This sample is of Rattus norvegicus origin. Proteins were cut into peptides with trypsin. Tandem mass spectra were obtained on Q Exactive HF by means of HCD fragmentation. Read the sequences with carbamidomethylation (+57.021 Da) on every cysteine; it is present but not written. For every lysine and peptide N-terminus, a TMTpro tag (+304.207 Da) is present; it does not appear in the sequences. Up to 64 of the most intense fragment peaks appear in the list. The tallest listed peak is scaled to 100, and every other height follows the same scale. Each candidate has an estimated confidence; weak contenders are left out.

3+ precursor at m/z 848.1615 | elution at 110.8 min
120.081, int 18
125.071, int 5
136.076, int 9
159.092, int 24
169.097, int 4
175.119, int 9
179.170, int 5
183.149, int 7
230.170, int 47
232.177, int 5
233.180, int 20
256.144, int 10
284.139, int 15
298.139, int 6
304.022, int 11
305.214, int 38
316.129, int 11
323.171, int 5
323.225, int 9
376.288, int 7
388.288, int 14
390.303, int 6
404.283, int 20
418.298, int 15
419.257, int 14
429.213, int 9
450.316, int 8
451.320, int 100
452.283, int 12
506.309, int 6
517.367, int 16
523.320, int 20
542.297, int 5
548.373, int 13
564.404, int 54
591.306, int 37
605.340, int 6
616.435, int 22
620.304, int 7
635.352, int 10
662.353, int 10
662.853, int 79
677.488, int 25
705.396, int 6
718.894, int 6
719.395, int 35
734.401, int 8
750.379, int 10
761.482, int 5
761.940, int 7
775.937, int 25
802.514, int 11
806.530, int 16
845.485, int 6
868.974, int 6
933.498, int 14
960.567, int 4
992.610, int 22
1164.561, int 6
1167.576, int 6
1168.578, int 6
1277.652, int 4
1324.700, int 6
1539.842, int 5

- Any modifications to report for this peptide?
  No reportable modification.

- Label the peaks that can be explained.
  159.092 -> immonium W | 305.214 -> whole tag | 316.129 -> int. WE | 419.257 -> b1 | 429.213 -> int. IWE | 451.320 -> y1 | 542.297 -> int. LIWE | 564.404 -> y2 | 591.306 -> b3 | 605.340 -> b6(2+) | 662.853 -> b7(2+) | 677.488 -> y3 | 719.395 -> b8(2+) | 734.401 -> int. DGKE | 775.937 -> b9(2+) | 806.530 -> y4 | 868.974 -> b10(2+) | 933.498 -> b11(2+) | 992.610 -> y5 | 1324.700 -> b7

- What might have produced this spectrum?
  NGDGKEDLIWEILK
Probability correct: 0.99

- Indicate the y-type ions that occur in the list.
  y1, y2, y3, y4 and y5.

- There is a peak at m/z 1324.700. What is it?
  Peak at m/z 1324.700, assigned b7: the first 7 residues (NGDGKED), charge 1+.

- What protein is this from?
  Serotransferrin (Tf, P12346), residues 274 to 287; number of other genes with the same peptide: 1.

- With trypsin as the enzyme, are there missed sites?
  1 missed: after K5.